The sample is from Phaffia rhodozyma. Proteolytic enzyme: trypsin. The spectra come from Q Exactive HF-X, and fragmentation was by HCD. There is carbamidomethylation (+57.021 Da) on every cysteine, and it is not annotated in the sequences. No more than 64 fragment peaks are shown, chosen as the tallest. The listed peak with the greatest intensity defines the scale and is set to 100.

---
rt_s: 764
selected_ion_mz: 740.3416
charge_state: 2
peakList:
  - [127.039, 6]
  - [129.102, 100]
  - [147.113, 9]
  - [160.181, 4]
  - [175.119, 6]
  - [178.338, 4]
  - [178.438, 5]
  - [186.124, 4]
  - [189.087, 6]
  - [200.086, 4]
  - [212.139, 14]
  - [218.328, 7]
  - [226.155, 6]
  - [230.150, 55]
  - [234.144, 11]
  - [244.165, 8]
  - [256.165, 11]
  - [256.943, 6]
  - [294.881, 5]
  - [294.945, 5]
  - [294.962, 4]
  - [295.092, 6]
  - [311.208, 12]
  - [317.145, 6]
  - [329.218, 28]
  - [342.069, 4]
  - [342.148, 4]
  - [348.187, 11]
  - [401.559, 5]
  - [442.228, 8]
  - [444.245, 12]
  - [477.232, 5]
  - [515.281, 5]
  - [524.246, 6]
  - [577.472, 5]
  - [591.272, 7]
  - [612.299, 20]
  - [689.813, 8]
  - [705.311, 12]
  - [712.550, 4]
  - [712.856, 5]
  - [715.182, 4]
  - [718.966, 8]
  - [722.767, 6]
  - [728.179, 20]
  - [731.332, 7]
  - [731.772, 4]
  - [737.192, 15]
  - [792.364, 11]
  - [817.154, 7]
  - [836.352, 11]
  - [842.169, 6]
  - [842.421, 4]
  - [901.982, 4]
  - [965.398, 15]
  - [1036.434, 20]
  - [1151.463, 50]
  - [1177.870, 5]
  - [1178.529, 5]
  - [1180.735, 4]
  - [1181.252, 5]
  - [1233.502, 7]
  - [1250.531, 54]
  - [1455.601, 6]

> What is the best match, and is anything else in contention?
TKVDAEMNNENSK
Estimated confidence: 0.99

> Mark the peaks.
y_1-H2O at 129.10; y_1 at 147.11; b_2-H2O at 212.14; b_2 at 230.15; y_2 at 234.14; b_3-H2O at 311.21; b_3 at 329.22; y_3 at 348.19; b_4 at 444.25; y_4 at 477.23; b_5 at 515.28; y_5 at 591.27; y_12^2 at 689.81; y_6 at 705.31; prec-H2O^2 at 731.33; y_7 at 836.35; y_8 at 965.40; y_9 at 1036.43; y_10 at 1151.46; y_11-NH3 at 1233.50; y_11 at 1250.53

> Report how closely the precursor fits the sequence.
The mass error is +1.0 ppm, as the calculated m/z is 740.3408.